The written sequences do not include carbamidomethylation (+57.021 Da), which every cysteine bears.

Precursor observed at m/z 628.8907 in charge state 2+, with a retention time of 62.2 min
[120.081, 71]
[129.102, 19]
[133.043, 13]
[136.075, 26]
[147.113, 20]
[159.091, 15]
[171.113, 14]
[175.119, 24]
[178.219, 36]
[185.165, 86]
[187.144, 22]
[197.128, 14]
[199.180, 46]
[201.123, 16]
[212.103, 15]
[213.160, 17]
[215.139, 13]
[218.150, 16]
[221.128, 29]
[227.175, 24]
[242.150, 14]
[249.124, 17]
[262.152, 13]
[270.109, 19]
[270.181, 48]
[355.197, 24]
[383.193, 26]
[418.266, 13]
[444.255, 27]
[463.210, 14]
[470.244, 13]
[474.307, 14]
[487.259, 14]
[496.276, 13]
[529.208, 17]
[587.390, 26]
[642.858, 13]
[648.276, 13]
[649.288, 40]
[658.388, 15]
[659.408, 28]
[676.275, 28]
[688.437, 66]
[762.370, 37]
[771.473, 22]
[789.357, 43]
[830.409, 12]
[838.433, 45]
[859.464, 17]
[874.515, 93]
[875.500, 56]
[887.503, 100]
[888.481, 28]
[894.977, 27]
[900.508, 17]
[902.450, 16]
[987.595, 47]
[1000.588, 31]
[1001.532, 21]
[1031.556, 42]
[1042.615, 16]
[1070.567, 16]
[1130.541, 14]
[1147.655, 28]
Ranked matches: {"LGVLWTLLVSR": "confident, 99%"}
Calculated mass: 1255.7652 Da | Mass error: +1.3 ppm | Share of listed intensity explained: 20% | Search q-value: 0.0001 | Protein match: Growth hormone-regulated TBC protein 1 (GRTP1, Q5TC63) | Observed mass: 1255.767 Da | Stretches of unproven order: L1-G2, L8-V9
Assignments:
874.515	y7
688.437	y6
270.181	b3
987.595	y8
587.390	y5
175.119	y1
159.091	imm(W)
171.113	b2
474.307	y4
262.152	y2

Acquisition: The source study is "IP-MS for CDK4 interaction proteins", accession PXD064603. The sample comes from Homo sapiens. Conditions of this sample: strain: HEK-293T; material: cells; genotype: Flag empty vector; treatment: anti-Flag immunoprecipitation; time: 48 h after transfection; extract: Flag M2-agarose pull-down, SDS-PAGE. The proteins had been digested by trypsin. Acquisition details: instrument Orbitrap Fusion Lumos, fragmentation HCD.